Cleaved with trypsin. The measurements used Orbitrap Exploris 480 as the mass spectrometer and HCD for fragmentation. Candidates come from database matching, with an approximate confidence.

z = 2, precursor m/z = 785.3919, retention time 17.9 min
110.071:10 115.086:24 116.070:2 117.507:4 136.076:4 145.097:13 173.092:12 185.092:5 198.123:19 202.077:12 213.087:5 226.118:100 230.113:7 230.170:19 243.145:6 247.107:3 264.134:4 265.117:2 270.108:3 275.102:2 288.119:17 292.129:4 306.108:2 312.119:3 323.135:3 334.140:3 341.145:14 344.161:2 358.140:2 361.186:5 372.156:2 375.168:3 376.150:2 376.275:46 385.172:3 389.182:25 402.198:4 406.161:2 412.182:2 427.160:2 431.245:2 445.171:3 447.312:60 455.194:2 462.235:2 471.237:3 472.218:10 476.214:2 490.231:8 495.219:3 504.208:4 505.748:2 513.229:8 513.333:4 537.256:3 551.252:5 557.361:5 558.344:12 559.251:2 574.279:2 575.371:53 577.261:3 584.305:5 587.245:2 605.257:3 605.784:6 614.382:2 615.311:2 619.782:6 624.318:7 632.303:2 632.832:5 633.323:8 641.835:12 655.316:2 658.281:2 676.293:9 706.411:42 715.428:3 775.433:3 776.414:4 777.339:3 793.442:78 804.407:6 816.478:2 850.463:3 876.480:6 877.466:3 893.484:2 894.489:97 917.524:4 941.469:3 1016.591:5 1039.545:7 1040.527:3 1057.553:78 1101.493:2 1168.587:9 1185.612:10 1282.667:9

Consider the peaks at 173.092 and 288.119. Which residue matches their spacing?
A residue mass of 115.027, that of aspartate (D), matches the observed gap of 115.027.

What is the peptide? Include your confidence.
TADPQYTSMQAK(+229.16) (confident, 99%)

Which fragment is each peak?
226.118 = int(PQ), 894.489 = y6, 1057.553 = y7, 793.442 = y5, 447.312 = y2, 575.371 = y3, 376.275 = y1, 706.411 = y4, 389.182 = int(PQY), 198.123 = int(PQ-CO), 230.170 = tag ion, 288.119 = b3, 341.145 = int(DPQ), 145.097 = a2, 558.344 = y3-NH3, 641.835 = y9++, 173.092 = b2, 1185.612 = y8, 1282.667 = y9, 676.293 = b6, 1168.587 = y8-NH3, 633.323 = y9-NH3++, 513.229 = b5, 490.231 = int(PQYT), 1039.545 = y7-H2O, 876.480 = y6-H2O, 185.092 = int(DP-CO), 557.361 = y3-H2O, 213.087 = int(DP), 584.305 = y8-H2O++, 632.832 = y9-H2O++, 776.414 = y5-NH3, 264.134 = int(QY-CO), 292.129 = int(QY), 504.208 = int(DPQY), 136.076 = Y immonium, 775.433 = y5-H2O, 385.172 = b4, 877.466 = y6-NH3, 1040.527 = y7-NH3, 247.107 = int(YT-H2O), 495.219 = b5-H2O, 270.108 = b3-H2O, 577.261 = int(PQYTS), 777.339 = b7, 265.117 = int(YT), 412.182 = int(ADPQ), 658.281 = b6-H2O

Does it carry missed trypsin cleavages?
None were missed.